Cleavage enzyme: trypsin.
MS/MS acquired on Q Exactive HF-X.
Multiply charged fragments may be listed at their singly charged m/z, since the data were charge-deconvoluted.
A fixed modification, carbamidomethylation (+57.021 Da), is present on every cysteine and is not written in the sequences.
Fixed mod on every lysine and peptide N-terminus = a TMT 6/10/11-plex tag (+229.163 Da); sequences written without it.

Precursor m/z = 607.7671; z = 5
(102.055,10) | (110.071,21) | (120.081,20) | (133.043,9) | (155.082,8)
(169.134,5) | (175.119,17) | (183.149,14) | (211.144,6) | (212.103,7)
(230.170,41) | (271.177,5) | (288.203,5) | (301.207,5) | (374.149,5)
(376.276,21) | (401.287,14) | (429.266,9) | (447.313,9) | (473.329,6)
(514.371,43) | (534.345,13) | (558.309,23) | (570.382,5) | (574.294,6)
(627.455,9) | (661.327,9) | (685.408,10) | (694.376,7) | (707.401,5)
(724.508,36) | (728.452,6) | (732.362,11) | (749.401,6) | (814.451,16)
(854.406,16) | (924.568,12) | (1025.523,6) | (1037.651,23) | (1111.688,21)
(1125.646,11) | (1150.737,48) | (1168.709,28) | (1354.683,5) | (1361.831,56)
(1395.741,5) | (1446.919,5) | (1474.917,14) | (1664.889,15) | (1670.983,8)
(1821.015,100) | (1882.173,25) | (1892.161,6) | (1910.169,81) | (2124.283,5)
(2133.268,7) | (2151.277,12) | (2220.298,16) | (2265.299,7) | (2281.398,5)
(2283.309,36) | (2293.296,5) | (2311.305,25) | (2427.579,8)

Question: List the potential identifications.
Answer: AQEPVKGPVSTKPGSCPIILIR
Match probability: 0.99

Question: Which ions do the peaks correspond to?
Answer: y1 at 175.12, y2 at 288.20, y3 at 401.29, y4 at 514.37, y5 at 627.46, y6 at 724.51, y10 at 1125.65, y13 at 1670.98, y17 at 2281.40, b1 at 301.21, b2 at 429.27, b3 at 558.31, b6 at 1111.69, b7 at 1168.71, b12 at 1910.17, b15 at 2151.28, b16 at 2311.31, y2-NH3 at 271.18, b12-H2O at 1892.16, b15-H2O at 2133.27, b16-H2O at 2293.30, a12 at 1882.17, a16 at 2283.31, imm E at 102.06, imm C(cam) at 133.04, tag ion at 230.17

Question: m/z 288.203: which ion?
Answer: m/z 288.203: y2, the last 2 residues (IR), charge 1+.